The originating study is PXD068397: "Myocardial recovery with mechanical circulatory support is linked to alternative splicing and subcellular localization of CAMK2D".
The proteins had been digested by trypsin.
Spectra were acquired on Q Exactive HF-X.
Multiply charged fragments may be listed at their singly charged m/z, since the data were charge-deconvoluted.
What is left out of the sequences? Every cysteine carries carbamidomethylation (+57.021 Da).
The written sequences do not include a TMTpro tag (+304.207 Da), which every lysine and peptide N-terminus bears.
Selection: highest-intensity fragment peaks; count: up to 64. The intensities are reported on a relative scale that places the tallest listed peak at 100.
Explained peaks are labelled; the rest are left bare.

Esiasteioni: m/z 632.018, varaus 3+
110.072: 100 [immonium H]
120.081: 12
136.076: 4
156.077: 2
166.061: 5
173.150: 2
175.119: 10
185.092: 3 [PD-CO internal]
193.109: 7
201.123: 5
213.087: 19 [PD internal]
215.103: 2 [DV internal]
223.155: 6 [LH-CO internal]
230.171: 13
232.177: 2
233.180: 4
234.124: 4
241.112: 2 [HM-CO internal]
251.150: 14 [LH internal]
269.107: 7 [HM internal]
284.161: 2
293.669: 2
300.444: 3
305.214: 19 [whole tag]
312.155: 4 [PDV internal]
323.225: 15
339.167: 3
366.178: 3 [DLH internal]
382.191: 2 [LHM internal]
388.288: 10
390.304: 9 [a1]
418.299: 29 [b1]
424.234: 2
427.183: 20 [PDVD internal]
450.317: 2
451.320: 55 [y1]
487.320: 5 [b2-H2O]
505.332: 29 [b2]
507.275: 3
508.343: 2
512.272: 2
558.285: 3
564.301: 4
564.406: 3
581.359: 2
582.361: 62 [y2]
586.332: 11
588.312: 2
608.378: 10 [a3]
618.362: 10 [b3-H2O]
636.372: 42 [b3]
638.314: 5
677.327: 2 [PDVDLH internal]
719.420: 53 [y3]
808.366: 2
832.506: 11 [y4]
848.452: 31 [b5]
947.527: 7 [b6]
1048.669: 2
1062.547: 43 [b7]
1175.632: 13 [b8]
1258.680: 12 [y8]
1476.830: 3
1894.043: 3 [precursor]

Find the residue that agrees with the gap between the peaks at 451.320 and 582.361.
The two peaks differ by 131.041; this matches methionine (M), residue mass 131.040.

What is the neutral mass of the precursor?
Taking the proton mass 1.00728 off the m/z and then multiplying by 3 gives 1893.032 Da.

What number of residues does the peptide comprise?
It contains 11 residues.

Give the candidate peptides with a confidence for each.
#1 ISMPDVDLHMK, 99%

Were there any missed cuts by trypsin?
Zero.

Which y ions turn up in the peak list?
y1, y2, y3, y4 and y8.

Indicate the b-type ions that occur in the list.
b1, b2, b3, b5, b6, b7 and b8.